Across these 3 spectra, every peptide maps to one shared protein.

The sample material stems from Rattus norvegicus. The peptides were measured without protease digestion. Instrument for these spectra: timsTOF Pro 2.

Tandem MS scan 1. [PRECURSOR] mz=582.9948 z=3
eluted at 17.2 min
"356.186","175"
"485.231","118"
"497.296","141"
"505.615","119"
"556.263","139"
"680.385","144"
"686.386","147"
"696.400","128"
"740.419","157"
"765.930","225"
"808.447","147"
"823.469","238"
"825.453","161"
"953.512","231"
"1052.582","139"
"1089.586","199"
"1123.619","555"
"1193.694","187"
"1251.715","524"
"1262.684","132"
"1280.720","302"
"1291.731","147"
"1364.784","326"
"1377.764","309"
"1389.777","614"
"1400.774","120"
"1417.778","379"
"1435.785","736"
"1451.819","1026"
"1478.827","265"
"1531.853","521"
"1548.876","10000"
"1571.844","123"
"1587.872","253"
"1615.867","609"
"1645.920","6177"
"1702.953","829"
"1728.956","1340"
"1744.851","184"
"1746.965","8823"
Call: TPPSLKAVQRIAESHL
How sure: 0.99
Fragment matches:
y14 1548.876
parent 1746.965
y15 1645.920
y13 1451.819
b15 1615.867
y10 1123.619
y11 1251.715
y14-17 1531.853
y12 1364.784
b14 1478.827
a15 1587.872
y15^2 823.469
y8 953.512
y14-18^2 765.930
y3 356.186
y7 825.453
b15^2 808.447
y5 556.263
y9 1052.582
b13^2 696.400
y4 485.231

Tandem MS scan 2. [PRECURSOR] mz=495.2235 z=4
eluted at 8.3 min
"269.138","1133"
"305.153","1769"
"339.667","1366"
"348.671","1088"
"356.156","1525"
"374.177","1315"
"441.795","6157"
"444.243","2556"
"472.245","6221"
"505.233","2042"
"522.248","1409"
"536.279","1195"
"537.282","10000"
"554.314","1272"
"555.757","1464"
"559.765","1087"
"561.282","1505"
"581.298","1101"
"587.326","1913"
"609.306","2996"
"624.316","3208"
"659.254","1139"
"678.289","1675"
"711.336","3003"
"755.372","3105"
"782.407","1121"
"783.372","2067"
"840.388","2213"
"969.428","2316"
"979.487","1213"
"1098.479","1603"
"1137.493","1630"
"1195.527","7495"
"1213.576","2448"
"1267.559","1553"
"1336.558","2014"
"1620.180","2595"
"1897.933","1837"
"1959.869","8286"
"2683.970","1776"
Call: RVSEHSSPEEESSPHQR
How sure: 0.99
Fragment matches:
y4 537.282
y10 1195.527
b4 472.245
y5 624.316
a7 755.372
y6 711.336
b5 609.306
y8 969.428
y7 840.388
b7 783.372
b9^2 505.233
b12-18 1336.558
b5^2 305.153
y9 1098.479
b11 1267.559
b6-18^2 339.667
int. PEEESS 659.254
y4^2 269.138
b6^2 348.671

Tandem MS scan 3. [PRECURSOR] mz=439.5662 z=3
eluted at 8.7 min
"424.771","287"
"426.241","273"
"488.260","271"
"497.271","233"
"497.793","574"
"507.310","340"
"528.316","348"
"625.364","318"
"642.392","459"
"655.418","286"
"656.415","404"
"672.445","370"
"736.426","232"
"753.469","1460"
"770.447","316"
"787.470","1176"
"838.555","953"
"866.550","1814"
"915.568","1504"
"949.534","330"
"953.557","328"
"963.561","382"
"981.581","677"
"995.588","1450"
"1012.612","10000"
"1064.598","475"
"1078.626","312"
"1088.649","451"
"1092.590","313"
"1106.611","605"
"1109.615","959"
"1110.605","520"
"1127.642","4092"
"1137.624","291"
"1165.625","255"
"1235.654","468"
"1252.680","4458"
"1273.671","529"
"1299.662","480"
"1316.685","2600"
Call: (ac)-M(ox)DPKDRKKIQ
How sure: 0.99
Fragment matches:
y8 1012.612
y9 1127.642
parent 1316.685
y7 915.568
int. PKDRKK 753.469
y8-17 995.588
y6 787.470
b9-64 1106.611
y5 672.445
int. KDRK 528.316
int. PKDRK 625.364
y6-17 770.447
y5-17 655.418
int. PKDR 497.271

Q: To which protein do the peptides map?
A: Protein phosphatase 1 regulatory subunit 1B (Ppp1r1b, Q6J4I0).

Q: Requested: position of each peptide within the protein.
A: MDPKDRKKIQ (1-10), RVSEHSSPEEESSPHQR (40-56), TPPSLKAVQRIAESHL (75-90).

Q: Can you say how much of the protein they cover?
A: 43 of 205 residues covered (21%).